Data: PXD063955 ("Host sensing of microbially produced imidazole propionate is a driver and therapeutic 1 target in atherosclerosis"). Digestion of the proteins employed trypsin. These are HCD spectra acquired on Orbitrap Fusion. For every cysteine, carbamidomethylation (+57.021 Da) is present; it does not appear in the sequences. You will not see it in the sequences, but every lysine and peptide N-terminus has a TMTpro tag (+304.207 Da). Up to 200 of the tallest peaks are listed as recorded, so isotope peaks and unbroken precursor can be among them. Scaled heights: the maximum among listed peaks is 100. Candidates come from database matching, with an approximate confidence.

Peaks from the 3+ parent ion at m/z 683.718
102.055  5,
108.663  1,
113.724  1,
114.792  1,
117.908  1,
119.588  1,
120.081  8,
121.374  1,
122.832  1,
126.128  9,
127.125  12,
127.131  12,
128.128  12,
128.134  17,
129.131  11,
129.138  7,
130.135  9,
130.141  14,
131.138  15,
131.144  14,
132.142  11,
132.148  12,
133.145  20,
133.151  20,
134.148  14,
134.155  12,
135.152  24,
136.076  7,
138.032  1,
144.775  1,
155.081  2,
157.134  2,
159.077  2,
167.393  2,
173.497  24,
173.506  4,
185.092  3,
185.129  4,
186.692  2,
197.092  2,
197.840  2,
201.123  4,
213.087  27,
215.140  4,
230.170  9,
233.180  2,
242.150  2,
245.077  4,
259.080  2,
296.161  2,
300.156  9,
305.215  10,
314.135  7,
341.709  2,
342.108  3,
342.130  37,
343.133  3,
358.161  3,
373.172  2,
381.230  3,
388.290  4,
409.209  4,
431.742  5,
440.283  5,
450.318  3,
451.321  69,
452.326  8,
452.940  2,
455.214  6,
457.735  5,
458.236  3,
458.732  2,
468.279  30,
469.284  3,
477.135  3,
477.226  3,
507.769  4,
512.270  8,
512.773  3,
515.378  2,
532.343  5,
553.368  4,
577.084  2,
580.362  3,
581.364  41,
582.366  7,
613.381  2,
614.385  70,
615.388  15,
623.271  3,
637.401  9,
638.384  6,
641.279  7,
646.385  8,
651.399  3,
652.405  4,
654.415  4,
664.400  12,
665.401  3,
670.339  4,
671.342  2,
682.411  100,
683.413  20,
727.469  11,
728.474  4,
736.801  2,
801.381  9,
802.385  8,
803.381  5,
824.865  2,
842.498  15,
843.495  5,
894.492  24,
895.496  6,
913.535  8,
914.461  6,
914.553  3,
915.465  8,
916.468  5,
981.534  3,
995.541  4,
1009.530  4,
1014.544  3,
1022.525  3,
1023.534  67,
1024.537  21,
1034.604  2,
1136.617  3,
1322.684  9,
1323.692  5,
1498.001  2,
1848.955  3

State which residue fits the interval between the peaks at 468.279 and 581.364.
A residue mass of 113.084, that of leucine or isoleucine (L/I), matches the observed gap of 113.085.

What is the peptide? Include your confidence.
YITPDQ[Deamidated]LADLYK (high, 99%)

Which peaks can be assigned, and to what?
tag reporter	126.13
tag reporter	127.13
tag reporter	127.13
tag reporter	128.13
tag reporter	128.13
tag reporter	129.13
tag reporter	129.14
tag reporter	130.14
tag reporter	130.14
tag reporter	131.14
tag reporter	131.14
tag reporter	132.14
tag reporter	132.15
tag reporter	133.15
tag reporter	133.15
tag reporter	134.15
tag reporter	134.16
tag reporter	135.15
imm(Y)	136.08
LA-CO internal	157.13
PD-CO internal	185.09
LA internal	185.13
PD internal	213.09
IT internal	215.14
DQ[Deamidated] internal	245.08
LAD internal	300.16
whole tag	305.22
TPD internal	314.14
PDQ[Deamidated] internal	342.13
PDQ[Deamidated] internal M+1	343.13
DQ[Deamidated]L internal	358.16
a1	440.28
y1	451.32
y1 M+1	452.33
PDQ[Deamidated]L internal	455.21
b1	468.28
b1 M+1	469.28
a2	553.37
b2	581.36
b2 M+1	582.37
y2	614.39
y2 M+1	615.39
PDQ[Deamidated]LAD internal	641.28
a3	654.42
b3-H2O	664.40
b3-H2O M+1	665.40
y3	727.47
y3 M+1	728.47
y4	842.50
y4 M+1	843.50
b5	894.49
b5 M+1	895.50
y5	913.54
a6	995.54
b6	1023.53
b6 M+1	1024.54
b7	1136.62
b9	1322.68
b9 M+1	1323.69